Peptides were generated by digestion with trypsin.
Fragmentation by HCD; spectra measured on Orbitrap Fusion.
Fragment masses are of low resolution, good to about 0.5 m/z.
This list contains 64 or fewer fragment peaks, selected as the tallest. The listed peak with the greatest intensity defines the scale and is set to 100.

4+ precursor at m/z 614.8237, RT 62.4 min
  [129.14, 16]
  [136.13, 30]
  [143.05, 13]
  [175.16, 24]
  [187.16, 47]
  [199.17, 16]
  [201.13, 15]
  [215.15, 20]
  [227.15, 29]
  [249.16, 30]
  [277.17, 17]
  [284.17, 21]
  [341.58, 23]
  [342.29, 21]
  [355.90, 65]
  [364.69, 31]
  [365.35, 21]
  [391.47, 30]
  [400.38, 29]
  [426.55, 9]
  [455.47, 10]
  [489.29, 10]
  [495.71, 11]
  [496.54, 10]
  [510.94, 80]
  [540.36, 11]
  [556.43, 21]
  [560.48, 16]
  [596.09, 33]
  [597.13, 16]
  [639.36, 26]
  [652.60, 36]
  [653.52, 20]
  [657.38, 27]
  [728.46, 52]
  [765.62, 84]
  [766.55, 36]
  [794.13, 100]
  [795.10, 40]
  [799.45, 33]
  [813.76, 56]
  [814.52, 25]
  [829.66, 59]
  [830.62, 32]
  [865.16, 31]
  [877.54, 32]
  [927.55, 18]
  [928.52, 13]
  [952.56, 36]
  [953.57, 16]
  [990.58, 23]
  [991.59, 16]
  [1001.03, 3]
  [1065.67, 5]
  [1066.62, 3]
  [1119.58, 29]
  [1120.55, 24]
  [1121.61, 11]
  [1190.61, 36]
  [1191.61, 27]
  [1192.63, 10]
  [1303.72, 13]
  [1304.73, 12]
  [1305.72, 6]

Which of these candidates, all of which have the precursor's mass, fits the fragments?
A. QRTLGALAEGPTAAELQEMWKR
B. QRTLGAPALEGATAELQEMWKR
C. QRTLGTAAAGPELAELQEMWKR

Select C (QRTLGTAAAGPELAELQEMWKR). Matched b and y ions per candidate: 12 for A, 13 for B and 25 for C.

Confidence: confident
Peak assignments: 794.13: y13^2, 765.62: y12^2, 510.94: y12^3, 829.66: y14^2, 728.46: b7, 652.60: y10^2, 1190.61: y9, 799.45: b8, 596.09: y9^2, 877.54: y6, 865.16: y15^2, 364.69: b7^2, 400.38: b8^2, 1119.58: y8, 1191.61: y9 M+1, 657.38: b6, 639.36: b6-H2O, 175.16: y1, 1120.55: y8 M+1, 990.58: y7, 556.43: b5, 927.55: b10, 991.59: y7 M+1, 560.48: y8^2, 1303.72: y10, 928.52: b10 M+1, 143.05: b2^2, 1304.73: y10 M+1, 495.71: y7^2, 489.29: y3